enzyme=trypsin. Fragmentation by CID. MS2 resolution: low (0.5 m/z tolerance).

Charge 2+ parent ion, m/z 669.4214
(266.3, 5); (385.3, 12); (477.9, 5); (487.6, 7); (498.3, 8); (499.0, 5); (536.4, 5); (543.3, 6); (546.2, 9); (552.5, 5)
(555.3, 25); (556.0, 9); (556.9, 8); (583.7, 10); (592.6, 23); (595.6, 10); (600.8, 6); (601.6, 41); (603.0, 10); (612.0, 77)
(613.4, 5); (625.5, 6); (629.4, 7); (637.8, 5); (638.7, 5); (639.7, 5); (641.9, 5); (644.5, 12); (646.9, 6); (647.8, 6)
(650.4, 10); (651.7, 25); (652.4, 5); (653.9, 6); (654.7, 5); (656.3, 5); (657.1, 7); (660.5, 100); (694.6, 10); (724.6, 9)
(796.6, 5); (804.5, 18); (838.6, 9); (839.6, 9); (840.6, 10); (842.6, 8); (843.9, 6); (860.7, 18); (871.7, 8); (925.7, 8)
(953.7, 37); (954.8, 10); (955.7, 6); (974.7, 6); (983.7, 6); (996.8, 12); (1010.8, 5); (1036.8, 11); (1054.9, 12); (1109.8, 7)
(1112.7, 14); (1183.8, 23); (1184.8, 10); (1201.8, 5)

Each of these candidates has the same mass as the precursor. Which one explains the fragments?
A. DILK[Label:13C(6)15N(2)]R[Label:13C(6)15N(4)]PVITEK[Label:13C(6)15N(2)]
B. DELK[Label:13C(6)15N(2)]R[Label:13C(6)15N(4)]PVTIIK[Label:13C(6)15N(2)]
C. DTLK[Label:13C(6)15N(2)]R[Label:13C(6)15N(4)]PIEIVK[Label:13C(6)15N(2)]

Choice A, DILK[Label:13C(6)15N(2)]R[Label:13C(6)15N(4)]PVITEK[Label:13C(6)15N(2)]. The number of matched b and y ions is 16 for A, 4 for B and 5 for C.

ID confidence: high
Matched peaks: 385.3: y3; 498.3: y4; 694.6: y6; 860.7: y7; 996.8: y8; 499.0: y8^2+; 1109.8: y9; 612.0: y10^2+; 644.5: b5; 840.6: b7; 953.7: b8; 1054.9: b9; 1183.8: b10; 592.6: b10^2+; 266.3: y2-18; 842.6: y7-18; 603.0: y10-18^2+; 724.6: b6-17; 1036.8: b9-18; 925.7: a8; 660.5: prec-18^2+; 954.8: b8 iso1; 1184.8: b10 iso1